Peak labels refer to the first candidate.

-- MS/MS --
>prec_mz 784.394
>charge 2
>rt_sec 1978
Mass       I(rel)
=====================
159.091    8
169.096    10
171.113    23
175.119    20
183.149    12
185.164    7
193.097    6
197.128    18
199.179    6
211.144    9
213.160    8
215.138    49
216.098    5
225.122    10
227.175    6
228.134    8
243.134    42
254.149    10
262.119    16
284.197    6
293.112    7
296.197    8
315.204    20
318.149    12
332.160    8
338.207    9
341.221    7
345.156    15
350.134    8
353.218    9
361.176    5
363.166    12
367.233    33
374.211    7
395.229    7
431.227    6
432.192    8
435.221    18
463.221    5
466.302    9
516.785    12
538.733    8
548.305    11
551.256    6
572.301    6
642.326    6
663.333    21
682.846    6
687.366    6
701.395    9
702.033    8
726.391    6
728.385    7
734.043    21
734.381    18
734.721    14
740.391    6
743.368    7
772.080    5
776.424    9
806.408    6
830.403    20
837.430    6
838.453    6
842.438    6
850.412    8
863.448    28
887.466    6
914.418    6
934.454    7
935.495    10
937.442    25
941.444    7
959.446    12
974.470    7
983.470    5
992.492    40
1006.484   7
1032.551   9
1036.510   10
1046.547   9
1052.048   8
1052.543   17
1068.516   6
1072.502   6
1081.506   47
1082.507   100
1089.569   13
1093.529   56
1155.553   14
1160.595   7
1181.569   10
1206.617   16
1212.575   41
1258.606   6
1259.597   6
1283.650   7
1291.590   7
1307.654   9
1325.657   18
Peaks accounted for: 435.221 [y4]; 548.305 [y5]; 663.333 [y6]; 863.448 [y8]; 992.492 [y9]; 1155.553 [y10]; 1212.575 [y11]; 1325.657 [y12]; 243.134 [b2]; 1307.654 [y12-H2O]; 225.122 [b2-H2O]; 338.207 [b3-H2O]; 395.229 [b4-H2O]; 215.138 [a2]; 284.197 [internal LLG]; 350.134 [internal GYE]; 463.221 [internal LGYE]
Candidate sequences:
1) ELLGYESIDLSNSK, probability 99%
Chemical formula: C68H110N16O26; Theoretical neutral mass: 1566.7777 Da; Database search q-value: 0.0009

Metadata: Organism of origin: Nicotiana benthamiana. The sample: material: leaf; treatment: biotin labelling; time: 30 min; extract: streptavidin enrichment of biotinylated proteins. The enzyme used for digestion was trypsin. Spectra from Q Exactive, fragmentation method HCD.